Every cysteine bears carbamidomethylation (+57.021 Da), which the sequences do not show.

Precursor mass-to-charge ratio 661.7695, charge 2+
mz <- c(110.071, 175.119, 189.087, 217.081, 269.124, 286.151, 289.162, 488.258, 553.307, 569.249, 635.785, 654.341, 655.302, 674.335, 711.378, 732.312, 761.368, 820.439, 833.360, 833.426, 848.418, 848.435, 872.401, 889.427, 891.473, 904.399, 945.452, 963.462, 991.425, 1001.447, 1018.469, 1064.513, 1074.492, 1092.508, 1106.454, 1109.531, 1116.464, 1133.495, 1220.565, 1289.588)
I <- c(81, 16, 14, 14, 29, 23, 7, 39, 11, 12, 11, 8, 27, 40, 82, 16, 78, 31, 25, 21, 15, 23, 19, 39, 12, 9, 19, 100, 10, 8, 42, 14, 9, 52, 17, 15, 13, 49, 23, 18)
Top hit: SDDTATYYCAR
Estimated confidence: strong, 90%
Molecular formula: C54H79N15O22S
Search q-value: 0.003
Observed mass: 1321.524 Da
Order not shown by the fragments: S1-T4, Y8-A10
What each peak is:
mz,ion
175.12,y1
569.25,y4
732.31,y5
833.36,y6
904.40,y7

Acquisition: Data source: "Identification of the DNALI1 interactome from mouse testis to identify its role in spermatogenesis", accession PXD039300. The sample derives from Mus musculus. Sample details: material: testis; genotype: wild type; treatment: anti-DNALI1 immunoprecipitation; extract: anti-DNALI1 immunoprecipitate; method: Orbitrap Fusion HCD DDA. Digestion of the proteins employed trypsin. The peak lists were processed by MaxQuant, which moves fragments of known charge to their 1+ m/z.